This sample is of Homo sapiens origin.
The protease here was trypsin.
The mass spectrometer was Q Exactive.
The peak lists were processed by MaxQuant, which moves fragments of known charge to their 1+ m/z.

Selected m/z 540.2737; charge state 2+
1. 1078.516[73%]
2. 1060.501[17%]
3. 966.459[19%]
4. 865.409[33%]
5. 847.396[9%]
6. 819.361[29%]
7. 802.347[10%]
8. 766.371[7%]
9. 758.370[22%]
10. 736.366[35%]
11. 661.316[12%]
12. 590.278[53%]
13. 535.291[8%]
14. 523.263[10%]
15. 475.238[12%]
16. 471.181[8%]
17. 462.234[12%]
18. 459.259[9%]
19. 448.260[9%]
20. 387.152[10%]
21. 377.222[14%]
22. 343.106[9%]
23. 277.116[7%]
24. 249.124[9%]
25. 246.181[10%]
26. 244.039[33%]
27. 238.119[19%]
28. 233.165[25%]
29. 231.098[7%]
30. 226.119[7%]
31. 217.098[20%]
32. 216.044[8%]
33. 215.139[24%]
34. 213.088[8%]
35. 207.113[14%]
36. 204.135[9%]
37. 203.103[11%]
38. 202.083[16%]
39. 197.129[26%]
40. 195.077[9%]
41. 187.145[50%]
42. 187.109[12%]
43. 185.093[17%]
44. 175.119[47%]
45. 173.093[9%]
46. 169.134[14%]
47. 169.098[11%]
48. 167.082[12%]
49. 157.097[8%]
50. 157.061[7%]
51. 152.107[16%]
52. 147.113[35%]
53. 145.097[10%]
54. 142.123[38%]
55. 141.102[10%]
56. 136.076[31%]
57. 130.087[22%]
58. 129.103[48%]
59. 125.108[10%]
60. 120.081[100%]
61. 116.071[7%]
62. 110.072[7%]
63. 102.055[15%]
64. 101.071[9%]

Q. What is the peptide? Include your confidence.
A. LTESNSAMVK - confident

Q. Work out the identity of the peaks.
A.
147.11  y1 +K
246.18  y2 +V
377.22  y3 +M
448.26  y4 +A
535.29  y5 +S
736.37  y7 +SN
865.41  y8 +E
966.46  y9 +T
215.14  b2 +LT
129.10  y1-H2O
130.09  y1-NH3
847.40  y8-H2O
197.13  b2-H2O
187.15  a2
102.06  Imm-E

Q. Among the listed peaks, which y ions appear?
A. y1, y2, y3, y4, y5, y7, y8 and y9.

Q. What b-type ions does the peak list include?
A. b2.

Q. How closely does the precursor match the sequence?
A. Against the calculated m/z of 540.2737, the error is 0.0 ppm.

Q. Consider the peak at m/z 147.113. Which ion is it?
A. It is y1 at m/z 147.113: the last residue (K), charge 1+.